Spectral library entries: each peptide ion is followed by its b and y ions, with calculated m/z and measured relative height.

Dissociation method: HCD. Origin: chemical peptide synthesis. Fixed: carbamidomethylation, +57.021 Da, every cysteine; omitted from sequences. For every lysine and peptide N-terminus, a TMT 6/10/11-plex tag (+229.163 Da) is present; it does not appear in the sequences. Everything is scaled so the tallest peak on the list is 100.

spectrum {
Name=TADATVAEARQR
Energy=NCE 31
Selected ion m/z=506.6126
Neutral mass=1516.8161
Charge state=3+
175.119|33 [y1]
265.662|78 [y4++]
501.278|100 [y9++]
517.282|44 [b3]
588.319|22 [b4]
672.359|22 [b11++]
689.367|22 [b5]
}

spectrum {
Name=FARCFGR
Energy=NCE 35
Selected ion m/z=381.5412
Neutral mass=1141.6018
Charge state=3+
175.119|100 [y1]
190.108|2 [y3++]
232.140|62 [y2]
270.123|4 [y4++]
302.692|33 [b3++]
348.174|5 [y5++]
377.239|91 [b1]
379.209|63 [y3]
382.707|12 [b4++]
383.693|24 [y6++]
448.276|46 [b2]
456.242|5 [b5++]
539.240|69 [y4]
604.377|7 [b3]
}

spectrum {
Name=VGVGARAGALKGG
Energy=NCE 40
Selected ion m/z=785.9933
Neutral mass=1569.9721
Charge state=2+
329.239|100 [b1]
386.260|95 [b2]
479.803|6 [y8++]
484.796|6 [b9++]
485.328|63 [b3]
490.319|67 [y3]
515.322|6 [y9++]
541.338|4 [b10++]
542.350|37 [b4]
543.833|10 [y10++]
593.367|6 [y11++]
603.403|32 [y4]
613.387|29 [b5]
621.878|14 [y12++]
674.440|20 [y5]
719.967|36 [b11++]
731.461|43 [y6]
748.477|15 [b12++]
769.488|32 [b6]
802.498|53 [y7]
840.525|7 [b7]
897.547|6 [b8]
958.600|4 [y8]
968.584|9 [b9]
1029.637|5 [y9]
1081.668|16 [b10]
1086.658|24 [y10]
1185.727|8 [y11]
1242.748|69 [y12]
}

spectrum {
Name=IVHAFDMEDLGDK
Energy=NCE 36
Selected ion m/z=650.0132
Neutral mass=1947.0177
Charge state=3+
290.194|53 [b3++]
325.713|31 [b4++]
343.254|8 [b1]
376.276|28 [y1]
399.247|6 [b5++]
442.323|29 [b2]
456.761|100 [b6++]
491.303|9 [y2]
522.281|5 [b7++]
548.324|47 [y3]
579.382|21 [b3]
586.802|7 [b8++]
644.316|23 [b9++]
650.419|23 [b4]
661.408|18 [y4]
776.435|17 [y5]
797.487|3 [b5]
905.478|9 [y6]
912.514|7 [b6]
1036.518|4 [y7]
1043.555|1 [b7]
1151.545|4 [y8]
1287.624|1 [b9]
1298.614|2 [y9]
}

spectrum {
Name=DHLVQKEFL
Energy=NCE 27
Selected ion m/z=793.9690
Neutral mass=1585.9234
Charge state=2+
345.197|65 [b1]
482.256|27 [b2]
590.366|38 [b6++]
595.340|38 [b3]
621.874|26 [y8++]
654.887|91 [b7++]
694.409|36 [b4]
728.422|100 [b8++]
765.471|27 [y4]
822.467|16 [b5]
893.529|32 [y5]
992.598|37 [y6]
1105.682|23 [y7]
1242.741|48 [y8]
}

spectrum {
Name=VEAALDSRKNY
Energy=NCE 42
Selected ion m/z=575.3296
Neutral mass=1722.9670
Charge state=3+
182.081|2 [y1]
296.124|1 [y2]
329.239|21 [b1]
405.245|2 [y4++]
448.761|100 [y5++]
458.281|39 [b2]
506.275|2 [y6++]
529.318|47 [b3]
536.303|3 [b8++]
598.335|1 [y8++]
600.355|58 [b4]
633.854|7 [y9++]
653.382|16 [y3]
698.375|9 [y10++]
713.440|15 [b5]
828.466|49 [b6]
896.515|7 [y5]
915.498|2 [b7]
1011.542|3 [y6]
1071.600|2 [b8]
1124.626|1 [y7]
1195.663|2 [y8]
1266.700|1 [y9]
1395.743|3 [y10]
}

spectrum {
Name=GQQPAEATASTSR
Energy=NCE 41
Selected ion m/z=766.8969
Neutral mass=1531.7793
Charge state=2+
175.119|44 [y1]
262.151|12 [y2]
287.192|37 [b1]
363.199|8 [y3]
415.250|79 [b2]
450.231|9 [y4]
521.268|12 [y5]
543.309|100 [b3]
622.315|9 [y6]
640.362|5 [b4]
693.353|35 [y7]
711.399|21 [b5]
822.395|10 [y8]
840.441|28 [b6]
893.432|9 [y9]
911.478|13 [b7]
990.485|67 [y10]
1012.526|9 [b8]
1083.563|6 [b9]
1118.544|7 [y11]
}

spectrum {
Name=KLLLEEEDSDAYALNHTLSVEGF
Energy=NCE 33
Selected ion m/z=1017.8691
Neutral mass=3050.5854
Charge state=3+
166.086|16 [y1]
223.108|9 [y2]
294.218|4 [b1++]
350.760|9 [b2++]
352.150|4 [y3]
407.302|26 [b3++]
463.844|21 [b4++]
528.365|32 [b5++]
587.428|8 [b1]
592.886|28 [b6++]
657.408|23 [b7++]
700.512|3 [b2]
714.921|59 [b8++]
758.437|17 [b9++]
813.596|6 [b3]
815.951|100 [b10++]
851.469|82 [b11++]
889.441|9 [y8]
926.680|5 [b4]
933.001|39 [b12++]
968.519|50 [b13++]
1003.484|5 [y9]
1025.061|14 [b14++]
1055.723|5 [b5]
1082.083|22 [b15++]
1150.612|5 [b16++]
1184.766|4 [b6]
1187.605|4 [y11]
1201.136|4 [b17++]
1257.678|2 [b18++]
1421.706|3 [y13]
1428.835|3 [b8]
}

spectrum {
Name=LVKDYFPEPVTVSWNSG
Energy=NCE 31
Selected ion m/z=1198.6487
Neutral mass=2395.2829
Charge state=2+
163.071|3 [y2]
277.114|16 [y3]
343.254|12 [b1]
442.323|9 [b2]
463.194|8 [y4]
550.226|6 [y5]
649.294|7 [y6]
725.921|100 [b8++]
750.342|7 [y7]
774.447|36 [b9++]
799.581|9 [b3]
823.982|83 [b10++]
874.505|83 [b11++]
914.608|46 [b4]
924.040|38 [b12++]
946.463|17 [y9]
967.556|58 [b13++]
1077.671|32 [b5]
1117.617|19 [b15++]
1161.133|11 [b16++]
1172.558|7 [y11]
1224.739|81 [b6]
1450.835|54 [b8]
1646.956|14 [b10]
1748.004|6 [b11]
}

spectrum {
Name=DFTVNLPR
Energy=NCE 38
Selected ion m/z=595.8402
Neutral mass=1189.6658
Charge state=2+
175.119|21 [y1]
272.172|33 [y2]
345.197|42 [b1]
385.256|9 [y3]
492.266|18 [b2]
499.299|9 [y4]
593.313|55 [b3]
598.367|9 [y5]
692.382|45 [b4]
699.415|15 [y6]
806.425|100 [b5]
846.483|64 [y7]
919.509|30 [b6]
}

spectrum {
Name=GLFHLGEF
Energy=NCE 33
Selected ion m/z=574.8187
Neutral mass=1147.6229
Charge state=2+
166.086|4 [y1]
295.129|2 [y2]
342.705|100 [b4++]
352.150|3 [y3]
399.247|23 [b5++]
400.276|7 [b2]
427.758|38 [b6++]
465.234|4 [y4]
492.279|50 [b7++]
547.344|56 [b3]
602.293|3 [y5]
684.403|36 [b4]
797.487|3 [b5]
854.509|1 [b6]
}

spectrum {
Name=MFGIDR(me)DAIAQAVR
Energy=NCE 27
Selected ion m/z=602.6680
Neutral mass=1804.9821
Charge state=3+
175.119|50 [y1]
361.211|11 [b1]
473.283|4 [y4]
482.268|10 [b6++]
507.296|100 [y9++]
539.781|43 [b7++]
544.320|23 [y5]
565.301|6 [b3]
575.300|11 [b8++]
631.842|7 [b9++]
649.862|7 [y12++]
657.404|9 [y6]
667.360|13 [b10++]
678.385|8 [b4]
723.397|11 [y13++]
728.441|23 [y7]
731.390|20 [b11++]
766.908|48 [b12++]
793.412|30 [b5]
816.443|44 [b13++]
843.468|11 [y8]
}

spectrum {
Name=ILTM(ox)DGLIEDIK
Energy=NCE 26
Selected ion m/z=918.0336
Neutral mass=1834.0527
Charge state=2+
343.254|40 [b1]
376.276|38 [y1]
456.338|29 [b2]
489.360|100 [y2]
557.386|18 [b3]
604.387|19 [y3]
704.421|8 [b4]
733.429|21 [y4]
819.448|57 [b5]
846.513|20 [y5]
989.554|12 [b7]
1016.619|69 [y7]
1102.638|9 [b8]
1131.646|10 [y8]
1231.681|9 [b9]
1278.681|7 [y9]
1346.708|47 [b10]
1379.729|12 [y10]
1459.792|11 [b11]
1492.813|11 [y11]
}

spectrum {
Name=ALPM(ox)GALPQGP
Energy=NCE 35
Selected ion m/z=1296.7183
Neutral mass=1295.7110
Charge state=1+
116.071|2 [y1]
173.092|2 [y2]
301.151|3 [y3]
301.207|61 [b1]
398.203|34 [y4]
414.291|100 [b2]
511.287|3 [y5]
511.344|3 [b3]
658.380|3 [b4]
715.401|9 [b5]
786.438|27 [b6]
883.434|1 [y9]
899.522|10 [b7]
}